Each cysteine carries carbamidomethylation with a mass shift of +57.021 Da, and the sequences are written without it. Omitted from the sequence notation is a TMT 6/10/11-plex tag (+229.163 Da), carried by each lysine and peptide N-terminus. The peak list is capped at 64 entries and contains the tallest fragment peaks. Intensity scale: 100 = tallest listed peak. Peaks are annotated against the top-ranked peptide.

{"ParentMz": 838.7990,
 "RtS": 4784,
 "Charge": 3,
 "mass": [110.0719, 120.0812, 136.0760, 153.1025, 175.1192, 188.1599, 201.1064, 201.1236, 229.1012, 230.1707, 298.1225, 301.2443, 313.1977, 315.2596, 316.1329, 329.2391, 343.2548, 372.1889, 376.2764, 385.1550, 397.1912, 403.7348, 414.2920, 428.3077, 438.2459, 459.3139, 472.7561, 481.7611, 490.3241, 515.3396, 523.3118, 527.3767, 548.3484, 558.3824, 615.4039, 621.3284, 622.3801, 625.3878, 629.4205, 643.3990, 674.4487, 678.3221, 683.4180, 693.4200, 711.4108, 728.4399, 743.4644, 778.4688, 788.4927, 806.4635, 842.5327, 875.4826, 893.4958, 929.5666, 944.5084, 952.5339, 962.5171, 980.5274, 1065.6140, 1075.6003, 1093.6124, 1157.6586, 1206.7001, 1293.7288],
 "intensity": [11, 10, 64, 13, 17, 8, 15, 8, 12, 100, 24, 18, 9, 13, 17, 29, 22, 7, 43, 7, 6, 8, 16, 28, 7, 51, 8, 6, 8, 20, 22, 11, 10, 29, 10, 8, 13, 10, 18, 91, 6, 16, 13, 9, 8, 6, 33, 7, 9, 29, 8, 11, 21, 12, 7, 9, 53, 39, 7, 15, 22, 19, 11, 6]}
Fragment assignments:
m/z 376.2764: y(1)
m/z 523.3118: y(2)
m/z 622.3801: y(3)
m/z 693.4200: y(4)
m/z 329.2391: b(1)
m/z 428.3077: b(2)
m/z 515.3396: b(3)
m/z 643.3990: b(4)
m/z 806.4635: b(5)
m/z 893.4958: b(6)
m/z 980.5274: b(7)
m/z 1093.6124: b(8)
m/z 1206.7001: b(9)
m/z 1293.7288: b(10)
m/z 459.3139: y(2)-CH4SO
m/z 558.3824: y(3)-CH4SO
m/z 629.4205: y(4)-CH4SO
m/z 743.4644: y(5)-CH4SO
m/z 842.5327: y(6)-CH4SO
m/z 929.5666: y(7)-CH4SO
m/z 1157.6586: y(9)-CH4SO
m/z 625.3878: b(4)-H2O
m/z 875.4826: b(6)-H2O
m/z 962.5171: b(7)-H2O
m/z 1075.6003: b(8)-H2O
m/z 301.2443: a(1)
m/z 615.4039: a(4)
m/z 778.4688: a(5)
m/z 952.5339: a(7)
m/z 1065.6140: a(8)
m/z 201.1064: internal-PM-CO
m/z 201.1236: internal-SL
m/z 229.1012: internal-PM
m/z 298.1225: internal-SPM-H2O
m/z 316.1329: internal-SPM
m/z 372.1889: internal-SVNA
m/z 136.0760: imm Y
m/z 230.1707: intact tag
Best match: VVSQYSSLLSPMSVNAVM[+15.9949]K, high
Modified residues: oxidation on M18 | Error: +4.5 ppm | Matched intensity: 78% | Bond coverage: 14 of 18 | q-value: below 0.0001 | Neutral mass: 2513.375 Da | Residues the ladder does not order: P11-N15

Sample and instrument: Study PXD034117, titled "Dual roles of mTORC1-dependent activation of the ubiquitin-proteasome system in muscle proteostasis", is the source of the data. Taxon: Mus musculus. Recorded for this sample: material: skeletal muscle. Proteolysis was carried out with trypsin. Acquisition was done on Q Exactive HF.